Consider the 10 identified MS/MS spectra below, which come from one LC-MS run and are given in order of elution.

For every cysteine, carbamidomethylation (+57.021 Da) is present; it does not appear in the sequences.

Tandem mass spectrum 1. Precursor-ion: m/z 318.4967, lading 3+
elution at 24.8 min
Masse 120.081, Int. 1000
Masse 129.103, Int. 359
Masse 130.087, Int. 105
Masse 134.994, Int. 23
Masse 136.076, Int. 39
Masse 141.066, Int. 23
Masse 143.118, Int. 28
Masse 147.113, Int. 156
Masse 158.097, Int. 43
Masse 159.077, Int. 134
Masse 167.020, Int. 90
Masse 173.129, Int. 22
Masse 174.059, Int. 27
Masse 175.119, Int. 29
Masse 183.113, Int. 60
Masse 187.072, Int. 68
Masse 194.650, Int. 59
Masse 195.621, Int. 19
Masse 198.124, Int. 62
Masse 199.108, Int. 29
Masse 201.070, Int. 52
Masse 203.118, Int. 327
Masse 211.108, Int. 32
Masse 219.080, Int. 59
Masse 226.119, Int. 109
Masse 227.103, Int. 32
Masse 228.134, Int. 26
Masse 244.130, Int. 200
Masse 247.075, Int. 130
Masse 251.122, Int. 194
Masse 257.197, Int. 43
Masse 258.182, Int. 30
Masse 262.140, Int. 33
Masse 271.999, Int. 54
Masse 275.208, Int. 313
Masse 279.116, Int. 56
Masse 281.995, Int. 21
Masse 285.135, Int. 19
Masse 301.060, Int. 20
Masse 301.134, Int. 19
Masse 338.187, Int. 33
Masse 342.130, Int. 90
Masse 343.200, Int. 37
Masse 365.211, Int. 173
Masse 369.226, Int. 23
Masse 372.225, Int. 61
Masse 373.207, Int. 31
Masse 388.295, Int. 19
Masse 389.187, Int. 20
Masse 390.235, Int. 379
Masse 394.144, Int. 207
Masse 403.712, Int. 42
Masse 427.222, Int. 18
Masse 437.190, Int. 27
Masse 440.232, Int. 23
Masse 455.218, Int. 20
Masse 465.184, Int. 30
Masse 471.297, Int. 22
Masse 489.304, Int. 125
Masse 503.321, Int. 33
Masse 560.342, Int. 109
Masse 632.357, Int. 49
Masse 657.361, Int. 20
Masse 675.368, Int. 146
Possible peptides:
1. FMDAVN[Deamidated]KK: 0.99
Precursor mass error: -0.6 ppm
Bonds covered: 7 of 7
Peaks accounted for:
120.081: imm. F
129.103: y1-H2O
130.087: y1-NH3
147.113: y1
159.077: internal-DA-CO
187.072: internal-DA
195.621: y3²⁺
219.080: internal-MD-CO
244.130: internal-N[Deamidated]K
247.075: internal-MD
251.122: a2
257.197: y2-H2O
258.182: y2-NH3
275.208: y2
279.116: b2
338.187: y6²⁺
343.200: internal-VN[Deamidated]K
372.225: y3-H2O
373.207: y3-NH3
390.235: y3
394.144: b3
403.712: y7²⁺
465.184: b4
471.297: y4-H2O
489.304: y4
560.342: y5
657.361: y6-H2O
675.368: y6

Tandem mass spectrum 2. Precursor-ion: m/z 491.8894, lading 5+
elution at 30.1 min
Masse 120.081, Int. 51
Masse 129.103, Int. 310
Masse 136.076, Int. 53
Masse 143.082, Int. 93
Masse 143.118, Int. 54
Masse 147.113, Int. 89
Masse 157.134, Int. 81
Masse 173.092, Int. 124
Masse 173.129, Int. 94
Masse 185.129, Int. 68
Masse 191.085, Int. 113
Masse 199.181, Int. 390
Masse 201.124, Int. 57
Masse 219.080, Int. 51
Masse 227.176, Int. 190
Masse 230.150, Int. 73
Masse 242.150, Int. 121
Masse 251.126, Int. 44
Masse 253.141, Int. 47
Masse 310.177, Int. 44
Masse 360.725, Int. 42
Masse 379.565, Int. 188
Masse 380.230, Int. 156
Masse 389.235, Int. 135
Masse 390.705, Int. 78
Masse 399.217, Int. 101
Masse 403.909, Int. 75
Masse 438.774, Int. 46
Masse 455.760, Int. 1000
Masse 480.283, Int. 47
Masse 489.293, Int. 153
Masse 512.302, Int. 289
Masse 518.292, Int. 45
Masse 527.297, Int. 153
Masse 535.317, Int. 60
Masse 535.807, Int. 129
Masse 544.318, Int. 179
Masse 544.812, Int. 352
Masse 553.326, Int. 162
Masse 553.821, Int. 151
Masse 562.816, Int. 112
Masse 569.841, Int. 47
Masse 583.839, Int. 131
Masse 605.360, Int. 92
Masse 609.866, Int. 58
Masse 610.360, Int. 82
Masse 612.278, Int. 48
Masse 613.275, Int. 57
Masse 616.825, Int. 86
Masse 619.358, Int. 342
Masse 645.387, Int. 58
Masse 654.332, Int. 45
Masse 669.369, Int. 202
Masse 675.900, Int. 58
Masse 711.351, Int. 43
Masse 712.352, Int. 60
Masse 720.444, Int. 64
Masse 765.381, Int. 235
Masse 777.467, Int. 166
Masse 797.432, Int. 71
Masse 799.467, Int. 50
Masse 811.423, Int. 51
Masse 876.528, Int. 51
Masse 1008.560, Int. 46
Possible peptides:
1. TKTWHKGTLIAIQTVGPGKKYK: 0.99
Precursor mass error: -0.2 ppm
Bonds covered: 12 of 21
Peaks accounted for:
129.103: y1-H2O
136.076: imm. Y
147.113: y1
230.150: b2
310.177: y2
360.725: y6²⁺
389.235: y7²⁺
438.774: y8²⁺
480.283: y9-H2O²⁺
489.293: y9²⁺
518.292: b9-H2O²⁺
527.297: b9²⁺
544.318: y10-H2O²⁺
544.812: y10-NH3²⁺
553.326: y10²⁺
583.839: b10²⁺
609.866: y11²⁺
619.358: b11²⁺
645.387: y12²⁺
654.332: b5
675.900: b12²⁺
720.444: y6
777.467: y7
876.528: y8

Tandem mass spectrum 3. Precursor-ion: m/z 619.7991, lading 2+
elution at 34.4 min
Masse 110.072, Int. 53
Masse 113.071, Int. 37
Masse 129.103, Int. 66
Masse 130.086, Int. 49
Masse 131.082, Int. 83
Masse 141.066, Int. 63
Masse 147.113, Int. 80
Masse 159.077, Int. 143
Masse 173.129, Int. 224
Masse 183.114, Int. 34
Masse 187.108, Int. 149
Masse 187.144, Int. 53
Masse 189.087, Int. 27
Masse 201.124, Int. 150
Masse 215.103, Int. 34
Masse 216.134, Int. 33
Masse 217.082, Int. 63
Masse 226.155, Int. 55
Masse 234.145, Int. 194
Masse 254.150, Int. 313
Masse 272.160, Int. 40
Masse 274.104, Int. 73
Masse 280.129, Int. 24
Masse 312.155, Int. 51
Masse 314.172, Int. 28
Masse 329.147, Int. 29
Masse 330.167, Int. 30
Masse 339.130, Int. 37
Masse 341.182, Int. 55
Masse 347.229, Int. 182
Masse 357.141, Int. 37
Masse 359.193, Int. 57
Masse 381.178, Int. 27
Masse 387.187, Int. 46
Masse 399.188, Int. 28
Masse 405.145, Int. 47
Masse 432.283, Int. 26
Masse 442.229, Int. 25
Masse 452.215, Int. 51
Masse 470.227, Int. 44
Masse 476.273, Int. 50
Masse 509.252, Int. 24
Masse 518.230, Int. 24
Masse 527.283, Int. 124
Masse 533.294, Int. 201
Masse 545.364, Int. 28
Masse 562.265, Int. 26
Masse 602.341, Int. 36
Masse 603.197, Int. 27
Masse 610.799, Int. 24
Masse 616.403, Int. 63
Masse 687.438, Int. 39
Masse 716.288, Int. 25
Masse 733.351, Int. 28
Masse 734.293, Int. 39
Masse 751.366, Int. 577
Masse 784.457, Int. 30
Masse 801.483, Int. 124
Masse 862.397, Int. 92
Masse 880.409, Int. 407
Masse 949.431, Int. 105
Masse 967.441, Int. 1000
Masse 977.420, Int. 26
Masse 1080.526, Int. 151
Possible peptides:
1. GTLSQ[Deamidated]MSGELSK: 0.99
Precursor mass error: -1.9 ppm
Bonds covered: 9 of 11
Peaks accounted for:
129.103: y1-H2O
130.086: y1-NH3
131.082: a2
141.066: b2-H2O
147.113: y1
159.077: b2
173.129: internal-LS-CO
183.114: internal-LS-H2O
189.087: internal-SQ[Deamidated]-CO
201.124: internal-LS
216.134: y2-H2O
217.082: internal-SQ[Deamidated]
234.145: y2
254.150: b3-H2O
272.160: b3
274.104: internal-SGE
312.155: internal-LSQ[Deamidated]-H2O
330.167: internal-LSQ[Deamidated]
341.182: b4-H2O
347.229: y3
359.193: b4
387.187: internal-SGEL
405.145: internal-Q[Deamidated]MSG
470.227: b5-H2O
476.273: y4
533.294: y5
610.799: precursor-H2O²⁺
733.351: y7-H2O
751.366: y7
862.397: y8-H2O
880.409: y8
949.431: y9-H2O
967.441: y9
1080.526: y10

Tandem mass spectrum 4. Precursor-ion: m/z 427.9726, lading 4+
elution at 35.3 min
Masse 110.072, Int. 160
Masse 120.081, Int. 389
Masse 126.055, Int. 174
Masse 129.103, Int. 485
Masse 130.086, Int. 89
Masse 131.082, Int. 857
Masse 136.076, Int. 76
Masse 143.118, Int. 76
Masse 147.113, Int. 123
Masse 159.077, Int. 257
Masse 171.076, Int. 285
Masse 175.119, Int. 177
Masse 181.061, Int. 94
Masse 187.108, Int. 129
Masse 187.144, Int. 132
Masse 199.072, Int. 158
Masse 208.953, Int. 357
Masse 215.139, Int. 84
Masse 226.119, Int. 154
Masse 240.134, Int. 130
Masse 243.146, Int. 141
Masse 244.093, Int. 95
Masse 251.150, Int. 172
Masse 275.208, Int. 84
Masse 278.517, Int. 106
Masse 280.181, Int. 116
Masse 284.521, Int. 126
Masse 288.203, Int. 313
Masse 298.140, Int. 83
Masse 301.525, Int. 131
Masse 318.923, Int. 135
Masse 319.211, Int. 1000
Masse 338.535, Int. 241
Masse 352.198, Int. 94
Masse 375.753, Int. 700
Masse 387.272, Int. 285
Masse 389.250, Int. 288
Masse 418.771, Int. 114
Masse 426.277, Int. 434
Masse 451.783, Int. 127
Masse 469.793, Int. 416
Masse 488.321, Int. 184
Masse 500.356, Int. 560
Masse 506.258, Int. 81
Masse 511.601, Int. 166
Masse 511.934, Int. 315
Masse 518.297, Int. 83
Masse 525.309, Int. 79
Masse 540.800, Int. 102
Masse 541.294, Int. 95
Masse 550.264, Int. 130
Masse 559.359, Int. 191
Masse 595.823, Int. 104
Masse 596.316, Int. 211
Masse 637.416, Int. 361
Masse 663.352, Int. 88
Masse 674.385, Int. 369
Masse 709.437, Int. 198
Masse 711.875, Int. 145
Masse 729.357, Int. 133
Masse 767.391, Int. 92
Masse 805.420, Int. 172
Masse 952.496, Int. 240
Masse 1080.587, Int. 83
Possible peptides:
1. SAQDVQKFMDAVNKK: 0.99
Precursor mass error: -0.1 ppm
Bonds covered: 12 of 14
Peaks accounted for:
120.081: imm. F
129.103: y1-H2O
130.086: y1-NH3
131.082: a2
147.113: y1
159.077: b2
275.208: y2
280.181: y5²⁺
389.250: y3
488.321: y4
540.800: y9²⁺
541.294: y14³⁺
559.359: y5
595.823: y10-H2O²⁺
596.316: y10-NH3²⁺
674.385: y6
711.875: y12²⁺
767.391: y13-NH3²⁺
805.420: y7
952.496: y8
1080.587: y9

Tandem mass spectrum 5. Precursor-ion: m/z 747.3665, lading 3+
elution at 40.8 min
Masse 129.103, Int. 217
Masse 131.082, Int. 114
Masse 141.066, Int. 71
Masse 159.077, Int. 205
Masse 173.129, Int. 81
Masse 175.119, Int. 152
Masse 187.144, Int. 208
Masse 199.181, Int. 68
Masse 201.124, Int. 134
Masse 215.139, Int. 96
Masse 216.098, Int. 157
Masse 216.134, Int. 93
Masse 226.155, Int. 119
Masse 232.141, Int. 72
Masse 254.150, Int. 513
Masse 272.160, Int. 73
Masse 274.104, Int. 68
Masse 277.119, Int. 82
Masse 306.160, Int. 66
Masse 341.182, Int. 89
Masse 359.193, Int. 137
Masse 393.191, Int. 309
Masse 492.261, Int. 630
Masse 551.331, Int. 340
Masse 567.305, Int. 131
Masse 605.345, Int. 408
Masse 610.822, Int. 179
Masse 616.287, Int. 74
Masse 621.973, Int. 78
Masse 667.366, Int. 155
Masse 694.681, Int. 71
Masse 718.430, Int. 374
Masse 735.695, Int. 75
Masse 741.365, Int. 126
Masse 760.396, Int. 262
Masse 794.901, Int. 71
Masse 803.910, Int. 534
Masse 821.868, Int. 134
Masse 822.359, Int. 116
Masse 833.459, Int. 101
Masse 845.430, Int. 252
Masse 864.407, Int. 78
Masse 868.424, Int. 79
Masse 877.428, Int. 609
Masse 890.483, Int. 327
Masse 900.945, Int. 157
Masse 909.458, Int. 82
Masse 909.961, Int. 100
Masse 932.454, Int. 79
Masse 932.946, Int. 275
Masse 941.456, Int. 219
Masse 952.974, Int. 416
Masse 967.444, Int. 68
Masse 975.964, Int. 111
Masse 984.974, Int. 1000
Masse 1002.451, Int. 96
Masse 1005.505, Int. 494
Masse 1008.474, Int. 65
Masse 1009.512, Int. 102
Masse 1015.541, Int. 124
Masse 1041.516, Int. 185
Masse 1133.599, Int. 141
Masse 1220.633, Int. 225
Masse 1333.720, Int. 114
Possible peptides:
1. GTLSQM[Oxidation]SGELSKDGDLIVSMR: 0.99
Precursor mass error: -2.1 ppm
Bonds covered: 18 of 20
Peaks accounted for:
131.082: a2
141.066: b2-H2O
159.077: b2
173.129: internal-LS-CO
175.119: y1
187.144: internal-TL-CO
201.124: internal-LS
215.139: internal-TL
216.098: internal-SQ
216.134: internal-SK
254.150: b3-H2O
272.160: b3
274.104: internal-SGE
306.160: y2
341.182: b4-H2O
359.193: b4
393.191: y3
492.261: y4
567.305: y10²⁺
605.345: y5
610.822: y11²⁺
667.366: y12²⁺
694.681: y19³⁺
718.430: y6
741.365: precursor-H2O³⁺
760.396: y14²⁺
794.901: y15-H2O²⁺
803.910: y15²⁺
833.459: y7
845.430: y16-CH4SO²⁺
868.424: y16-H2O²⁺
877.428: y16²⁺
890.483: y8
909.458: y17-CH4SO²⁺
909.961: y17-CH4SO²⁺ isotope
932.454: y17-H2O²⁺
932.946: y17-NH3²⁺
941.456: y17²⁺
952.974: y18-CH4SO²⁺
975.964: y18-H2O²⁺
984.974: y18²⁺
1002.451: b10-H2O
1005.505: y9
1009.512: y19-CH4SO²⁺
1041.516: y19²⁺
1133.599: y10
1220.633: y11
1333.720: y12

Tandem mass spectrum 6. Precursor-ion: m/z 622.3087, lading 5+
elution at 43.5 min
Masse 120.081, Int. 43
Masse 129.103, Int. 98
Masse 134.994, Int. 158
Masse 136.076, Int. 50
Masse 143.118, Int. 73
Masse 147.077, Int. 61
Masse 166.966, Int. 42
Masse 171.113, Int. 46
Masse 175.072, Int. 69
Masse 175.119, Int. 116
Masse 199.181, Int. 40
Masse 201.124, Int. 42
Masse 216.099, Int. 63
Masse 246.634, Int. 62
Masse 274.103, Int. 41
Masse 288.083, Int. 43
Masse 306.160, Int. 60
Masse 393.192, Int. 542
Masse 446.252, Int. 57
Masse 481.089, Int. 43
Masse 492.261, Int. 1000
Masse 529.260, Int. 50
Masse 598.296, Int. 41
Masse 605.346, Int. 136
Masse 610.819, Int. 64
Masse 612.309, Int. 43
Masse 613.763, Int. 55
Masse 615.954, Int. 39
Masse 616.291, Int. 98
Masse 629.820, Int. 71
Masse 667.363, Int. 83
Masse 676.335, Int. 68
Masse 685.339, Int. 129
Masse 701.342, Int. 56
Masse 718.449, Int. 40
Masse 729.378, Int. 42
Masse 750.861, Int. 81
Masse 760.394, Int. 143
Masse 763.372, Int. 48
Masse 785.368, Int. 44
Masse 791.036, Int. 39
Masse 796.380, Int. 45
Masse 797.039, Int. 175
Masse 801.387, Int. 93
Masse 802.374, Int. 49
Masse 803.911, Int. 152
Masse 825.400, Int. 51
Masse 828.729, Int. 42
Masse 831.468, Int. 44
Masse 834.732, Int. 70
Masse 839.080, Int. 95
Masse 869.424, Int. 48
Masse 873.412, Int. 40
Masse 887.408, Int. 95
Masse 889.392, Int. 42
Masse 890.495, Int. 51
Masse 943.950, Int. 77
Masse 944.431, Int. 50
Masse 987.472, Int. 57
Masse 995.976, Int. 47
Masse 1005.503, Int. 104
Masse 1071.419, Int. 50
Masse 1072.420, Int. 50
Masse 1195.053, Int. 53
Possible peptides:
1. SSSQDLHKGTLSQMSGELSKDGDLIVSMR with an M+1 precursor: 0.90
Bonds covered: 14 of 28
Peaks accounted for:
147.077: a2
175.072: b2
175.119: y1
201.124: internal-LS
216.099: internal-SQ
246.634: y4²⁺
274.103: internal-SGE
288.083: internal-DGD
306.160: y2
393.192: y3
492.261: y4
605.346: y5
610.819: y11²⁺
612.309: b12-H2O²⁺
667.363: y12²⁺
676.335: b13-H2O²⁺
685.339: b13²⁺
701.342: b20³⁺
750.861: b14²⁺
760.394: y14²⁺
785.368: b15-H2O²⁺
797.039: b23³⁺
803.911: y15²⁺
834.732: b24³⁺
869.424: y16²⁺
887.408: b17²⁺
943.950: b18²⁺
987.472: b19²⁺
1005.503: y9
1195.053: b23²⁺

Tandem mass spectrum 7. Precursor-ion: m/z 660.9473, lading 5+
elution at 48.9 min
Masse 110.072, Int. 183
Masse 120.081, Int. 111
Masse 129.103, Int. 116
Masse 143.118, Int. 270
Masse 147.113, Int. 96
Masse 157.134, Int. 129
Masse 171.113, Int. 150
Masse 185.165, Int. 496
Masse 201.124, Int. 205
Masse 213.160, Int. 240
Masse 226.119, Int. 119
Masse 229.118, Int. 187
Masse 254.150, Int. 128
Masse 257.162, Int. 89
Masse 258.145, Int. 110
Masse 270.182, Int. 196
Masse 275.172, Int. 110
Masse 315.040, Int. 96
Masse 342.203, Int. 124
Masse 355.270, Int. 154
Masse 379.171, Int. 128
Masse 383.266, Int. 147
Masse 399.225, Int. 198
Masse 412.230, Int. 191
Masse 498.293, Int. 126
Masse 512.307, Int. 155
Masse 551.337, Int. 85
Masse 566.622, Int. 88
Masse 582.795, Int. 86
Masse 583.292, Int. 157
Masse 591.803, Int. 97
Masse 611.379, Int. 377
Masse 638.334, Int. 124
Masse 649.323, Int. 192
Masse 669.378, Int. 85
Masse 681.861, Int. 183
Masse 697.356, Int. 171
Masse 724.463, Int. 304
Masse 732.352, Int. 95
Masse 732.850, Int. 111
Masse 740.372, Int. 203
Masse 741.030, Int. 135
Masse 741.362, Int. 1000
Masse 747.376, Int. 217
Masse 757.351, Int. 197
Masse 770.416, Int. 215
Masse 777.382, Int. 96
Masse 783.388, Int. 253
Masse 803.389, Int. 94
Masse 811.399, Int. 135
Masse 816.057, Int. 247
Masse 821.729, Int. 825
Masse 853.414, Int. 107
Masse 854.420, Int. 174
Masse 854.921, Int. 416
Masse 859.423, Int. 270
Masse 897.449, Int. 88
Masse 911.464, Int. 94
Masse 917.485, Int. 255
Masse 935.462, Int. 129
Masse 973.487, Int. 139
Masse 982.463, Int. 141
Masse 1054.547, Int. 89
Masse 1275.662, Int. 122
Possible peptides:
1. LVGILDILDEENRLPQPSDQHFTSAVHQK with an M+1 precursor: 0.90
Bonds covered: 19 of 28
Peaks accounted for:
110.072: imm. H
120.081: imm. F
129.103: y1-H2O
143.118: internal-GI-CO
147.113: y1
171.113: internal-GI
185.165: a2
201.124: internal-LD-CO
213.160: b2
226.119: internal-PQ
229.118: internal-LD
257.162: y2-H2O
258.145: y2-NH3
270.182: b3
275.172: y2
342.203: internal-ILD
355.270: a4
383.266: b4
399.225: internal-GILD
412.230: y3
582.795: y10-H2O²⁺
583.292: y10-NH3²⁺
591.803: y10²⁺
611.379: b6
649.323: y11²⁺
697.356: y18³⁺
724.463: b7
732.352: y13-H2O²⁺
732.850: y13-NH3²⁺
740.372: y19³⁺
741.362: y13²⁺
770.416: y7
783.388: y20³⁺
821.729: y21³⁺
859.423: y22³⁺
917.485: y8
935.462: y24³⁺
1054.547: y9

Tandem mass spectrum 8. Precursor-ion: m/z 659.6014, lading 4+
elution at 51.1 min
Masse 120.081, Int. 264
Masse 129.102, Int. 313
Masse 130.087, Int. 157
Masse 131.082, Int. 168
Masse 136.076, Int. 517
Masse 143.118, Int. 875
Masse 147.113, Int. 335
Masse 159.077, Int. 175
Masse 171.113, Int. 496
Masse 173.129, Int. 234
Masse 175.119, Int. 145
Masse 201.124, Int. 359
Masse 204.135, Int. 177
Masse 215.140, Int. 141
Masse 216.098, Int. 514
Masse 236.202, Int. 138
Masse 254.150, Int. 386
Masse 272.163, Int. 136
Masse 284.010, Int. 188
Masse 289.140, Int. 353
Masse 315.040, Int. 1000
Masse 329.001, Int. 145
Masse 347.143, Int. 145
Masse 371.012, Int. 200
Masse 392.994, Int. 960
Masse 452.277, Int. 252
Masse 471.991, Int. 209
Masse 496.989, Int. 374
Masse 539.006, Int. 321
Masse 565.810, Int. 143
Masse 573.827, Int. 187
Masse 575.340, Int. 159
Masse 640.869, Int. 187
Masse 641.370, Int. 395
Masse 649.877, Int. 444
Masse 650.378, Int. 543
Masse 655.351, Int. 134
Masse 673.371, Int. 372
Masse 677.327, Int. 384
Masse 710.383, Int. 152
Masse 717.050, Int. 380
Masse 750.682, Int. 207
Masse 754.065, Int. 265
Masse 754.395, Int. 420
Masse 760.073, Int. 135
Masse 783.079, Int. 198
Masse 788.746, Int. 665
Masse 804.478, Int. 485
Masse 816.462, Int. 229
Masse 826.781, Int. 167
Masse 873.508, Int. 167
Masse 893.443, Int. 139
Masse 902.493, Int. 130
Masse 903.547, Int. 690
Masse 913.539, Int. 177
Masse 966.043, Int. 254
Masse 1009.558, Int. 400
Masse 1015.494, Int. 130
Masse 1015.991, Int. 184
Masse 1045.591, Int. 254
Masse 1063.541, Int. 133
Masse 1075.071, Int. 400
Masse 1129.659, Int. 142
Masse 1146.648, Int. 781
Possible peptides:
1. GTLSQMSGELSKDGDLIVSMRILGK: 0.90
Precursor mass error: +1.7 ppm
Bonds covered: 10 of 24
Peaks accounted for:
129.102: y1-H2O
130.087: y1-NH3
131.082: a2
147.113: y1
159.077: b2
204.135: y2
254.150: b3-H2O
272.163: b3
452.277: y8²⁺
655.351: precursor-NH3⁴⁺
673.371: y19³⁺
717.050: y20³⁺
788.746: y22³⁺
804.478: y7
816.462: y15²⁺
903.547: y8
966.043: y18²⁺
1009.558: y19²⁺
1075.071: y20²⁺

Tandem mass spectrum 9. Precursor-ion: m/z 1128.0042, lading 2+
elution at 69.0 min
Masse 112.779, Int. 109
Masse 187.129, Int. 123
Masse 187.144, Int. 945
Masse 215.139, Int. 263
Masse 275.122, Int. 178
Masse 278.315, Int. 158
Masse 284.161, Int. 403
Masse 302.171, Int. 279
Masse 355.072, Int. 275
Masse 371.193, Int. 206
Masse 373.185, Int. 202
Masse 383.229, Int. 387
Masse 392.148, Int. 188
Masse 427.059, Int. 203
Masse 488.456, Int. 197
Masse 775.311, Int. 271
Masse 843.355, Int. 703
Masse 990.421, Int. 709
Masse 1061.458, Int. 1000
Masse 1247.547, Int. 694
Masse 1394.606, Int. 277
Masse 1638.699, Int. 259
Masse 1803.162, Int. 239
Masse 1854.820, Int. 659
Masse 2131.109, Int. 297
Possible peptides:
1. TLSVSQDEFWAFSYDEMAK with an M+1 precursor: 0.90
Bonds covered: 7 of 18
Peaks accounted for:
187.144: a2
215.139: b2
284.161: b3-H2O
302.171: b3
383.229: b4-H2O
843.355: y7
990.421: y8
1061.458: y9
1247.547: y10
1394.606: y11

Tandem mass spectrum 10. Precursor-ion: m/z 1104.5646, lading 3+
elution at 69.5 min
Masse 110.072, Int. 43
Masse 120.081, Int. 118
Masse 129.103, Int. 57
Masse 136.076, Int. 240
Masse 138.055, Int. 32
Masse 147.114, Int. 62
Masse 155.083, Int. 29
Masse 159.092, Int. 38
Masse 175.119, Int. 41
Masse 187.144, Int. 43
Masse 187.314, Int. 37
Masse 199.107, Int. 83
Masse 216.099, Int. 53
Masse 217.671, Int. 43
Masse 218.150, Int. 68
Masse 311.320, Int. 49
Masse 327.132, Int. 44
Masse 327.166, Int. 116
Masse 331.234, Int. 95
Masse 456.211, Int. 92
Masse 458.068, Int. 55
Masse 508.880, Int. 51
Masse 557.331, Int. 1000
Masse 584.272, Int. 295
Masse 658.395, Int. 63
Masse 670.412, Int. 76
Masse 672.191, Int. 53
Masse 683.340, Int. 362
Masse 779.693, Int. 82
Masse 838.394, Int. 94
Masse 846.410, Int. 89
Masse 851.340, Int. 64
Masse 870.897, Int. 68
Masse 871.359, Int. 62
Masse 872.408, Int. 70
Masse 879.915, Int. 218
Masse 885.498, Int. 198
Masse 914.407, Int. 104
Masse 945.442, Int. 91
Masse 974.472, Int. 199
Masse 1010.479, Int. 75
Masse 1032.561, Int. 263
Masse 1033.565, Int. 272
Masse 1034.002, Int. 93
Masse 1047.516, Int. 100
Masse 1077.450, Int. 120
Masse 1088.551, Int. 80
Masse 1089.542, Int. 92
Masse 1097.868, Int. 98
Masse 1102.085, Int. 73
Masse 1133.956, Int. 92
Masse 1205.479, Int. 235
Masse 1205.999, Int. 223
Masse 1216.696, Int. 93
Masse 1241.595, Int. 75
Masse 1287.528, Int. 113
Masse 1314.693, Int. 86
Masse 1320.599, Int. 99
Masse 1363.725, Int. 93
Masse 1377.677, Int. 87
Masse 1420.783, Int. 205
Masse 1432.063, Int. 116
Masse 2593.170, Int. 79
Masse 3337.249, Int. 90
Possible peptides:
1. [Acetyl]-TGQEQVYYVGHSQGTTIGFIAFSQIPELAK: 0.90
Precursor mass error: +6.3 ppm
Bonds covered: 10 of 29
Peaks accounted for:
110.072: imm. H
120.081: imm. F
129.103: y1-H2O
136.076: imm. Y
147.114: y1
218.150: y2
331.234: y3
557.331: y5
670.412: y6
885.498: y8
1032.561: y9
1033.565: y9 isotope
1216.696: y11
1363.725: y25²⁺
1420.783: y13

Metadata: Organism(s): Homo sapiens. Enzyme used for proteolysis: trypsin. Fragmentation was done with HCD.